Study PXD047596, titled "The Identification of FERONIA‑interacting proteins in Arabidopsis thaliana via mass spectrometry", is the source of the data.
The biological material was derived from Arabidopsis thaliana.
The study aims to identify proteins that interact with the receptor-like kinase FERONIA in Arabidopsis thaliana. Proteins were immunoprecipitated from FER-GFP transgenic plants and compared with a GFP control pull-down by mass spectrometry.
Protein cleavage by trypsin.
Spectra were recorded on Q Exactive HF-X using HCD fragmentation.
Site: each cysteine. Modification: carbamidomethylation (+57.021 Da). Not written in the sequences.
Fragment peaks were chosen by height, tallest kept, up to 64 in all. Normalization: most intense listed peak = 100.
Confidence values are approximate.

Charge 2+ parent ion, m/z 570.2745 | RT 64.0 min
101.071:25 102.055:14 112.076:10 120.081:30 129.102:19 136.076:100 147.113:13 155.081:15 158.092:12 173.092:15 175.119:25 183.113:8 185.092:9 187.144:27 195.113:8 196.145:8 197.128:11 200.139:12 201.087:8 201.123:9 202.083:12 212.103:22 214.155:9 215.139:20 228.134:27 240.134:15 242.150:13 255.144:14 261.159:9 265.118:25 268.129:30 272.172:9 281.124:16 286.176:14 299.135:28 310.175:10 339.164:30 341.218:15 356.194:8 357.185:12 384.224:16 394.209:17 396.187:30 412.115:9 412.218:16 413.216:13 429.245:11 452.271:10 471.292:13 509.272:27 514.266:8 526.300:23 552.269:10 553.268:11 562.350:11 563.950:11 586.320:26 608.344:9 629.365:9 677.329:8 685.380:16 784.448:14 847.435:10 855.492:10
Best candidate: YEGLYGFYK
Match confidence: 0.98
Calculated mass: 1138.5335 Da
Bond coverage: 5 of 8
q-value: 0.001
Precursor neutral mass: 1138.534 Da
Fragment matches: 102.055 Imm-E; 120.081 Imm-F; 129.102 y1-H2O; 136.076 Imm-Y; 147.113 y1; 265.118 a2; 310.175 y2; 339.164 y5²⁺; 514.266 y4; 677.329 y5; 847.435 y7